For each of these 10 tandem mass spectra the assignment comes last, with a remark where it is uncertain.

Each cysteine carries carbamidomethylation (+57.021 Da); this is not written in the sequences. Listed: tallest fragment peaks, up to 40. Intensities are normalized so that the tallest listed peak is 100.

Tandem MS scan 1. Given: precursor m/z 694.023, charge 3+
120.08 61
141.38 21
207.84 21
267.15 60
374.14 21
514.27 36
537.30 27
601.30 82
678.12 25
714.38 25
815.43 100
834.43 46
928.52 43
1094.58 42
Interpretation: GALNFYPM[Oxidation]ELITISPNQR - 90%
Identified fragments:
514.27  y4
601.30  y5
714.38  y6
815.43  y7
928.52  y8
374.14  internal PM[Oxidation]E
120.08  F immonium

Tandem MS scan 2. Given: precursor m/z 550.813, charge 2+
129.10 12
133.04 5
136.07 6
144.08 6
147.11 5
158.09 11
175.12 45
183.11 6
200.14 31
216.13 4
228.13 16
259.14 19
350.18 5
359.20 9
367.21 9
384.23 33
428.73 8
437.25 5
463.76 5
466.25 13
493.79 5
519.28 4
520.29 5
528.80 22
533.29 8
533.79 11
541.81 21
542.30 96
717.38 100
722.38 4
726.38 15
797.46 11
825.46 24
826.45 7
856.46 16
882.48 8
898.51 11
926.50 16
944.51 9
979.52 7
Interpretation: NLRPTSGVTR - 95%
Identified fragments:
175.12  y1
519.28  y5
717.38  y7
359.20  y7²⁺
437.25  y8²⁺
493.79  y9²⁺
228.13  b2
384.23  b3
726.38  b7
825.46  b8
926.50  b9
463.76  b9²⁺
158.09  y1-NH3
259.14  y2-NH3
350.18  y7-H2O²⁺
856.46  y8-NH3
428.73  y8-NH3²⁺
367.21  b3-NH3
200.14  a2
797.46  a8
898.51  a9
541.81  parent-H2O²⁺
542.30  parent-NH3²⁺

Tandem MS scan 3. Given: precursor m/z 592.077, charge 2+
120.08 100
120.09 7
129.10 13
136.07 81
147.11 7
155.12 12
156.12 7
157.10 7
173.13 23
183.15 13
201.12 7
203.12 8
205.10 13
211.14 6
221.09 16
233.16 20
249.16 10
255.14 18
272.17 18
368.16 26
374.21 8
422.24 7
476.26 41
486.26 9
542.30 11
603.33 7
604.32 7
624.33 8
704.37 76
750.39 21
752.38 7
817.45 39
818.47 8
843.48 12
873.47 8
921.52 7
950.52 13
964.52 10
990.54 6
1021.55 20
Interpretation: no peptide assigned

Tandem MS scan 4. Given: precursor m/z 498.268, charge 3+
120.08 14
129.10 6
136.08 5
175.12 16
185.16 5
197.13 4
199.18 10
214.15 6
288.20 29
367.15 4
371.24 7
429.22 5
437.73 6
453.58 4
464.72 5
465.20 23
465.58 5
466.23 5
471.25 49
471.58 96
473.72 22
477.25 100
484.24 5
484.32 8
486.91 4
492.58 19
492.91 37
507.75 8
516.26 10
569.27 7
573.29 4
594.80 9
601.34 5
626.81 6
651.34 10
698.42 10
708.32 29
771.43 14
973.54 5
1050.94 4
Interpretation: not identified

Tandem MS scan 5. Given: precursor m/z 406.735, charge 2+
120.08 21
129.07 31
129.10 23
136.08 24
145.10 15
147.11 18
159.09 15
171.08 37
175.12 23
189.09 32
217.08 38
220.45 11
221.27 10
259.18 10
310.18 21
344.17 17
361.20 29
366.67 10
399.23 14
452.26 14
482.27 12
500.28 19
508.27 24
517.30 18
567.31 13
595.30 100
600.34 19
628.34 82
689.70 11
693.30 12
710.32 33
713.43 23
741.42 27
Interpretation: not identified

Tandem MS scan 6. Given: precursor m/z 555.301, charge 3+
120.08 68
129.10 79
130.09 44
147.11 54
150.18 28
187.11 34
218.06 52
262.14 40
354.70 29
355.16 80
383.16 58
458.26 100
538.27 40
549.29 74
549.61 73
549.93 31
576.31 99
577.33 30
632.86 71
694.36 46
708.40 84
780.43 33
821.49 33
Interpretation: QGDVLGCLIHLPVDK - 98%
Identified fragments:
147.11  y1
262.14  y2
458.26  y4
708.40  y6
354.70  y6²⁺
821.49  y7
576.31  y10²⁺
632.86  y11²⁺
129.10  y1-H2O
130.09  y1-NH3
383.16  b4-NH3
538.27  b10-H2O²⁺
549.29  parent-H2O³⁺
549.61  parent-NH3³⁺
218.06  internal GC

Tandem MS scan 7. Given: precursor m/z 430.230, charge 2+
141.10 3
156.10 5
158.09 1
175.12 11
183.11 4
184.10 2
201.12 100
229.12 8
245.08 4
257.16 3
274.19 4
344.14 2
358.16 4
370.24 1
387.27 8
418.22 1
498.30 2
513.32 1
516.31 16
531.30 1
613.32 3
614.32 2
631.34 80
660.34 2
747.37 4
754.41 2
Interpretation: DIDELVR - 90%
Identified fragments:
175.12  y1
274.19  y2
387.27  y3
516.31  y4
631.34  y5
229.12  b2
344.14  b3
158.09  y1-NH3
257.16  y2-NH3
370.24  y3-NH3
498.30  y4-H2O
613.32  y5-H2O
201.12  a2
245.08  internal DE
358.16  internal IDE

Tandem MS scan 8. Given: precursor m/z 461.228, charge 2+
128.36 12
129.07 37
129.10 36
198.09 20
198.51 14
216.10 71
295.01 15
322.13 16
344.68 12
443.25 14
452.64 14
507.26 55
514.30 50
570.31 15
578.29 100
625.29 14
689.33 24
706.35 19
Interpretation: GASQAAAM[Oxidation]AK - 85%
Identified fragments:
507.26  y5
578.29  y6
706.35  y7
129.07  b2
216.10  b3
129.10  y1-H2O
514.30  y6-CH4SO
689.33  y7-NH3
198.09  b3-H2O

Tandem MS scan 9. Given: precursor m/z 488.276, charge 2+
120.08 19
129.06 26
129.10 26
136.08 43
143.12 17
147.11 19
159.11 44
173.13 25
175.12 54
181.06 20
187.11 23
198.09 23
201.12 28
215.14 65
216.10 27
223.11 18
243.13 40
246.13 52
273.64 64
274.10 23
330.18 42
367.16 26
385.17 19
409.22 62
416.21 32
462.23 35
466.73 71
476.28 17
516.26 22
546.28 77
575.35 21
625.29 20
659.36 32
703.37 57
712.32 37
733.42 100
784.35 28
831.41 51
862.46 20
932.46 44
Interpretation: LESAVTSLR - 90%
Identified fragments:
175.12  y1
476.28  y4
575.35  y5
733.42  y7
862.46  y8
243.13  b2
215.14  a2

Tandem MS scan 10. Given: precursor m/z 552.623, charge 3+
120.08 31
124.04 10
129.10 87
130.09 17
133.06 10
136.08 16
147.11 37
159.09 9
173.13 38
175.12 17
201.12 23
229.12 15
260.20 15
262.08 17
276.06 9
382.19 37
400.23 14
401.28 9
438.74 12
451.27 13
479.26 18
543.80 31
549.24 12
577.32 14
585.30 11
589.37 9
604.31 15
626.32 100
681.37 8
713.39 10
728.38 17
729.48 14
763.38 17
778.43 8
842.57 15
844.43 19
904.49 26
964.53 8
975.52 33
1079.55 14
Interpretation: TVFTKDDADYVLIR - 80%
Identified fragments:
175.12  y1
401.28  y3
778.43  y6
964.53  y8
1079.55  y9
604.31  y10²⁺
728.38  y12²⁺
201.12  b2
173.13  a2
120.08  F immonium
136.08  Y immonium

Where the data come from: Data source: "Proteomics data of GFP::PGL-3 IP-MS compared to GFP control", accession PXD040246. Species of origin: Caenorhabditis elegans. Sample conditions: material: embryos; treatment: heat stress (26 °C); extract: GFP-Trap immunoprecipitation. The peptides result from digestion with trypsin. Instrument and fragmentation method: Orbitrap Exploris 480, HCD.